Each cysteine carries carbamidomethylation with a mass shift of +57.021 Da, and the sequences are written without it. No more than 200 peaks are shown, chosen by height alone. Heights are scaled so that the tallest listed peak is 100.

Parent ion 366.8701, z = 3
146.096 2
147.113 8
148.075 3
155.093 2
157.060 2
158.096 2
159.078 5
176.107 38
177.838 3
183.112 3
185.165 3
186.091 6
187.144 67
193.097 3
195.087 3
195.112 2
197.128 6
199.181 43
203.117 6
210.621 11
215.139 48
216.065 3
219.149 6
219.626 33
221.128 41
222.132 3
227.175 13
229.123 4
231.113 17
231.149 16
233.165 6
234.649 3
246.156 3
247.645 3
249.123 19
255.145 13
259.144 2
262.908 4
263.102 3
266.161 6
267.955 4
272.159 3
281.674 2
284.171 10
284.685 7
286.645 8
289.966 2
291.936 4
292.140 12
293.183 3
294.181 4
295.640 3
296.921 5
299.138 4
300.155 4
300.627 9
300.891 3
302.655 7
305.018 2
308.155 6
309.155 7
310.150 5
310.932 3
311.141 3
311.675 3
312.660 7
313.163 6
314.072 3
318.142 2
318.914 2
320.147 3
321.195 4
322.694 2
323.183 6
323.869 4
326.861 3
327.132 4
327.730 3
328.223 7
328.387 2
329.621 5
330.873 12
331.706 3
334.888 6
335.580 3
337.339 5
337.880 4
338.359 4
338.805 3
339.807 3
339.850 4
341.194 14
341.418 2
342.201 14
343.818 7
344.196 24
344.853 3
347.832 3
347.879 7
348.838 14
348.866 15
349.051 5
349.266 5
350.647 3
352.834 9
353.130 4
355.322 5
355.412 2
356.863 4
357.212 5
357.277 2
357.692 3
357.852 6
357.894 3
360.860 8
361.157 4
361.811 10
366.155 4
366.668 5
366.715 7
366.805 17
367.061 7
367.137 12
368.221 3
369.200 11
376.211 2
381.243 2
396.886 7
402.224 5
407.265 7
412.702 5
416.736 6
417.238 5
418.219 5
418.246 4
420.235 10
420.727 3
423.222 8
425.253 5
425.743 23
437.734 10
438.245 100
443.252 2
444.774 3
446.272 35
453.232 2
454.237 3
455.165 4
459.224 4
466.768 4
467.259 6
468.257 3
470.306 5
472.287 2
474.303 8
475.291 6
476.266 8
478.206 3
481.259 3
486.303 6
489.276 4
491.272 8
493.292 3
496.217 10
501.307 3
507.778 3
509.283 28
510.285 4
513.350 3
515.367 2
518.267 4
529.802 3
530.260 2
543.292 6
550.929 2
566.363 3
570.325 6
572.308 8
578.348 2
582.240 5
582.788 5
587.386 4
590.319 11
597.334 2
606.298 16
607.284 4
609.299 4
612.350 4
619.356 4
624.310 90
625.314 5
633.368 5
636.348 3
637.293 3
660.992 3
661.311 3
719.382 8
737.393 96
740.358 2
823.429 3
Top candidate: FTLLDAPGHK, probability 99%
Formula: C51H79N13O14; Monoisotopic mass: 1097.5869 Da; Cleavages seen: 9 of 9; Source protein: Elongation factor Tu, putative (TGME49_320570, A0A125YXC9); Precursor neutral mass: 1097.588 Da
Ion assignments: 147.113 y1+; 284.171 y2+; 341.194 y3+; 438.245 y4+; 219.626 y4++; 509.283 y5+; 255.145 y5++; 624.310 y6+; 312.660 y6++; 737.393 y7+; 369.200 y7++; 425.743 y8++; 476.266 y9++; 249.123 b2+; 475.291 b4+; 590.319 b5+; 266.161 y2-H2O+; 323.183 y3-H2O+; 420.235 y4-H2O+; 606.298 y6-H2O+; 607.284 y6-NH3+; 719.382 y7-H2O+; 416.736 y8-H2O++; 467.259 y9-H2O++; 231.113 b2-H2O+; 344.196 b3-H2O+; 572.308 b5-H2O+; 221.128 a2+; 187.144 internal-TL-CO; 195.087 internal-GH; 197.128 internal-TL-H2O; 199.181 internal-LL-CO; 215.139 internal-TL; 227.175 internal-LL; 292.140 internal-PGH; 300.155 internal-LDA; 328.223 internal-TLL; 342.201 internal-LLD; 443.252 internal-TLLD; 222.132 a2+ iso1; 417.238 y8-H2O++ iso1; 510.285 y5+ iso1; 625.314 y6+ iso1

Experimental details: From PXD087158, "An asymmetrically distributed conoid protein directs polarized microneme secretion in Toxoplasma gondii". organism=Toxoplasma gondii ME49. Biotinylated proteins enriched on streptavidin magnetic beads, separated by SDS-PAGE, in-gel reduced, alkylated and trypsin-digested; peptides analysed by LC-MS/MS on Orbitrap Astral and Orbitrap Eclipse. Experimental condition: extract: streptavidin enrichment of biotinylated proteins, in-gel tryptic digest. The sample was digested using trypsin.